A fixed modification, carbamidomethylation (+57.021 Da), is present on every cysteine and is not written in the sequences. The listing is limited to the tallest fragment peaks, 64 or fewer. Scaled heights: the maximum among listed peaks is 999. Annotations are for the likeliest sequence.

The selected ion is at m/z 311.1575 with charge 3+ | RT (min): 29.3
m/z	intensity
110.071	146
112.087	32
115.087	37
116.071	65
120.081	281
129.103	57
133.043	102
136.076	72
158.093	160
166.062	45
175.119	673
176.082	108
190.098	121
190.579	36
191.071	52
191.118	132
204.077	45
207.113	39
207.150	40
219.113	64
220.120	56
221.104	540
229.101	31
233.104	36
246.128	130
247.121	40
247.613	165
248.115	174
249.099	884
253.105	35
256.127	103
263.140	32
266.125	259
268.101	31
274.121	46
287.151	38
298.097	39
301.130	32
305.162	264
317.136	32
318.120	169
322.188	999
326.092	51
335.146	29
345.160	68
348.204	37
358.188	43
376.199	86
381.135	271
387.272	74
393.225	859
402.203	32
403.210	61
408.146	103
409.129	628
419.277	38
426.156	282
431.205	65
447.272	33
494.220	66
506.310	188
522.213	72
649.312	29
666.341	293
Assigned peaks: {"y1 +R": 175.119, "y2 +F": 322.188, "y3 +A": 393.225, "y4 +L": 506.310, "y5 +C": 666.341, "y6^2 +H": 402.203, "b2 +QH": 266.125, "b3 +C": 426.156, "y1-17": 158.093, "y2-17": 305.162, "y3-17": 376.199, "y5-17": 649.312, "b2-18": 248.115, "b2-17": 249.099, "b3-18": 408.146, "b3-17": 409.129, "b4-17": 522.213, "internal-AF-28": 191.118, "internal-AF": 219.113, "internal-CL-28": 246.128, "internal-CL": 274.121, "internal-HC": 298.097, "internal-CLA": 345.160, "imm. H": 110.071, "imm. R-17": 112.087, "imm. F": 120.081, "imm. C(cam)": 133.043}
Peptide: QHCLAFR (almost certain, 99%)
Modified residues: only the fixed ones
Calculated mass: 930.4494 Da
Explained intensity: 71%
Backbone bonds with an ion: 6 of 6
Neutral mass: 930.451 Da
Residues whose order the peaks leave open: none

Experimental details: Taxon: Homo sapiens. The sample: clinical group: histologically normal; time: adult; material: retina; extract: SDS-PAGE gel protein fractionation; method: gel fractionation, LTQ Orbitrap Elite; fraction: 06. Proteins were digested with trypsin. Fragment ions were generated by HCD.